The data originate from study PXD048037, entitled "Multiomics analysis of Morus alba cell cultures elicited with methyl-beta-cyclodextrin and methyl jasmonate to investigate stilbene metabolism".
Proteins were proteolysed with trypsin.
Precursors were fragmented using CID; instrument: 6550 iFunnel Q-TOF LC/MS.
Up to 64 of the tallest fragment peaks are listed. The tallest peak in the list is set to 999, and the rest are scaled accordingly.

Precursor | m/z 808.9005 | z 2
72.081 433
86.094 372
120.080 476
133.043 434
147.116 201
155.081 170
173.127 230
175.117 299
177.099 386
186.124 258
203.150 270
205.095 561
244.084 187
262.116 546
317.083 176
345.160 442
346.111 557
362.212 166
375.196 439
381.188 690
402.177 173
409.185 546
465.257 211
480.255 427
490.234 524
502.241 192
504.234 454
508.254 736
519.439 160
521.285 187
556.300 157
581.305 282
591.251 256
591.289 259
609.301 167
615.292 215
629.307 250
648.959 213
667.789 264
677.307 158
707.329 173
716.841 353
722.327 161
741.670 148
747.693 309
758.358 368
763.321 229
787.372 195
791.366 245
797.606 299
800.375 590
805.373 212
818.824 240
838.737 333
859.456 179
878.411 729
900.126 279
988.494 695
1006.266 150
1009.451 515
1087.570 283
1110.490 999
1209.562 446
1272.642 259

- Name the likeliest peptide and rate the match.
  1. IAC(cam)GQVEELIEEAR: near certain, 99%

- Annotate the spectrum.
  988.494  y8
800.375  precursor-NH3 2+
504.234  y4
345.160  b3
375.196  y3
133.043  Imm-C(cam)
72.081  Imm-V
86.094  Imm-L/I
758.358  b7
716.841  y12 2+
175.117  y1
1087.570  y9
1272.642  y11
629.307  b6
859.456  y7
402.177  b4

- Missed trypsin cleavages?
  No missed sites.

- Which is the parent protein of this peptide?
  Putative NADH dehydrogenase [ubiquinone] 1 alpha subcomplex subunit 5 (L484_014217, W9RSG4, Morus notabilis), residues 67 to 80.